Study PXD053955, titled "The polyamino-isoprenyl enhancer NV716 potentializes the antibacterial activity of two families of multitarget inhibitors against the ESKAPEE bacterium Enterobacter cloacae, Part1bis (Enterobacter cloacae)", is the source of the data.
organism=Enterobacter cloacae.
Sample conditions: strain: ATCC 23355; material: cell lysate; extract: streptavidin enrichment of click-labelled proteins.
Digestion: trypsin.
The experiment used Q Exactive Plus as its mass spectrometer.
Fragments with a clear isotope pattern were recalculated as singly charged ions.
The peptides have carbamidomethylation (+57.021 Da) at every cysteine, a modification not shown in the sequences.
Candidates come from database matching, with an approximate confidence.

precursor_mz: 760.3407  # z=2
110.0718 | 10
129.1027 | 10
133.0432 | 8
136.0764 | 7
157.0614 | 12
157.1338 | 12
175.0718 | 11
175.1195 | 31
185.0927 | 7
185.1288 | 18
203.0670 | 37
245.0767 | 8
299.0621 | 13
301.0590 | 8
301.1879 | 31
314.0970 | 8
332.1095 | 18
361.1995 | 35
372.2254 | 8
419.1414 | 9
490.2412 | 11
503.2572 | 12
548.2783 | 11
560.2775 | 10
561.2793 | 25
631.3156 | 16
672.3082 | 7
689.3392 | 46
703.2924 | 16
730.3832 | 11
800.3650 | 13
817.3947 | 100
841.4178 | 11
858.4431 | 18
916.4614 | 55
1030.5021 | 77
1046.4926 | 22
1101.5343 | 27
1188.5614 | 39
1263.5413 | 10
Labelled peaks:
* 817.39 = y6
* 1030.50 = y8
* 916.46 = y7
* 689.34 = y5
* 203.07 = b2
* 361.20 = y2
* 175.12 = y1
* 1101.53 = y9
* 561.28 = y4
* 332.11 = b3
* 703.29 = b7
* 800.37 = y6-NH3
* 490.24 = y3
* 175.07 = a2
* 419.14 = b4
* 314.10 = b3-H2O
* 245.08 = int(DE)
* 672.31 = y5-NH3
Candidate sequences:
* SDESANVQQAEWR, firm, 99%
Modified residues: none; Mass error: -2.0 ppm; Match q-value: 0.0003; Residues whose order the peaks leave open: S1-D2